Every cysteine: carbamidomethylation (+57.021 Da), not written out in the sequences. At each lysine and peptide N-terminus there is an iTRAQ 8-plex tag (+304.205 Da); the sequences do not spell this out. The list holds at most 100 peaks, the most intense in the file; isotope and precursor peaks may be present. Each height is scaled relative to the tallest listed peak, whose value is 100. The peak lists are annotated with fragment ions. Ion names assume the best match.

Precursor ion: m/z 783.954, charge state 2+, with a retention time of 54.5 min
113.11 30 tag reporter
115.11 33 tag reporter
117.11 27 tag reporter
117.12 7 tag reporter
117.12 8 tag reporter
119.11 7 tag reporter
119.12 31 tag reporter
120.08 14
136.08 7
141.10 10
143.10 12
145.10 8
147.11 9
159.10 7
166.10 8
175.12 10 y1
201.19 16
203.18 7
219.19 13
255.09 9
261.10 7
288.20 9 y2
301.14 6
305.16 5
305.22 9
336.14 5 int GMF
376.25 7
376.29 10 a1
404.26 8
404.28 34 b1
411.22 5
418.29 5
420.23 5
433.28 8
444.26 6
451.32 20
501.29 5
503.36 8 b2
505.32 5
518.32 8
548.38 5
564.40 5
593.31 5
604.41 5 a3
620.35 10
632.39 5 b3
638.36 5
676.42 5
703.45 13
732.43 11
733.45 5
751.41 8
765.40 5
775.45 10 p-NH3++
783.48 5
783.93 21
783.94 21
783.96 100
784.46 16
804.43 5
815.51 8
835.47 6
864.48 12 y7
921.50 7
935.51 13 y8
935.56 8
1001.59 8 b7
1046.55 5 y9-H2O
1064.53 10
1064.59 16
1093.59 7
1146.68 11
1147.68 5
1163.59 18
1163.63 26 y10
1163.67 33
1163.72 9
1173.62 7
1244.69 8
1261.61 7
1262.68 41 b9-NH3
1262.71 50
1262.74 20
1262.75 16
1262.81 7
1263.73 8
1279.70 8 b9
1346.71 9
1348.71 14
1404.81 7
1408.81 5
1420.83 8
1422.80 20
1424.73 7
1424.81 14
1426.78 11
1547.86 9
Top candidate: VVEALQGMFIR
Estimated confidence: 99%
Competing matches: n/a
Modified residues: only the fixed ones; Chemical formula: C64[13C]7H119N18[15N]O18S; Theoretical neutral mass: 1565.8906 Da; Bond coverage: 7 of 10; From protein: HECT and RLD domain containing E3 ubiquitin protein ligase family member 1 (HERC1, A0ABI7Z9M4); Protein's organism: Felis catus; Residues the ladder does not order: L5-G7, M8-F9

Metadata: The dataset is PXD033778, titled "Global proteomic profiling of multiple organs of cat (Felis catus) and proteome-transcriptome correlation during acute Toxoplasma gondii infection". organism=Felis catus. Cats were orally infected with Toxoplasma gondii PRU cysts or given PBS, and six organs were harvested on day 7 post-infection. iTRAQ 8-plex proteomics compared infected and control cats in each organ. Recorded for this sample: time: 7 days post-infection. Protein digestion was performed with trypsin. These spectra were measured on TripleTOF 5600.